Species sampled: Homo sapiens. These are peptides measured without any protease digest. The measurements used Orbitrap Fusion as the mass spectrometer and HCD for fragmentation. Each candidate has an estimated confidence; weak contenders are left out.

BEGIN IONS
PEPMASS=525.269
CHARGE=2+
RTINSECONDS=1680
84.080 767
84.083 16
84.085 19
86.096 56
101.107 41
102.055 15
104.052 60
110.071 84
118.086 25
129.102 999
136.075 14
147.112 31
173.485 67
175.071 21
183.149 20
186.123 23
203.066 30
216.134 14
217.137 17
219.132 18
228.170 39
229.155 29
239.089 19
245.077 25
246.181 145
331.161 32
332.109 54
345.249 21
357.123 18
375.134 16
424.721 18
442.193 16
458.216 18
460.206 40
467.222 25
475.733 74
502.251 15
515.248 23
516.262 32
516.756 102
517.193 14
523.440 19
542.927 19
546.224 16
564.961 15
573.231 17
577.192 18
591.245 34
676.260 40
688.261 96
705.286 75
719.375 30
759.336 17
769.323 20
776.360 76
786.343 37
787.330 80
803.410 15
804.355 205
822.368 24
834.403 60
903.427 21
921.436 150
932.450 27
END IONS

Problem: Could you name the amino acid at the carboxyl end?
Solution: Valine (V).

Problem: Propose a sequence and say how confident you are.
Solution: KSDEMNVKV
Estimated confidence: 99%
Also possible: none found

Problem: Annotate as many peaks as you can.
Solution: 84.080 (Imm-K-NH3) | 804.355 (b7+) | 921.436 (y8+) | 246.181 (y2+) | 516.756 (parent-NH3++) | 688.261 (b6-NH3+) | 787.330 (b7-NH3+) | 776.360 (a7+) | 705.286 (b6+) | 834.403 (y7+) | 104.052 (Imm-M) | 332.109 (int. SDE) | 101.107 (a1+) | 460.206 (b4+) | 228.170 (y2-H2O+) | 786.343 (b7-H2O+) | 591.245 (b5+) | 516.262 (parent-H2O++) | 331.161 (b3+) | 719.375 (y6+) | 229.155 (y2-NH3+) | 932.450 (b8+) | 118.086 (y1+) | 903.427 (y8-H2O+) | 345.249 (y3+) | 357.123 (int. EMN-H2O) | 458.216 (b8-NH3++) | 573.231 (b5-H2O+) | 375.134 (int. EMN) | 442.193 (b4-H2O+) | 102.055 (Imm-E) | 216.134 (b2+)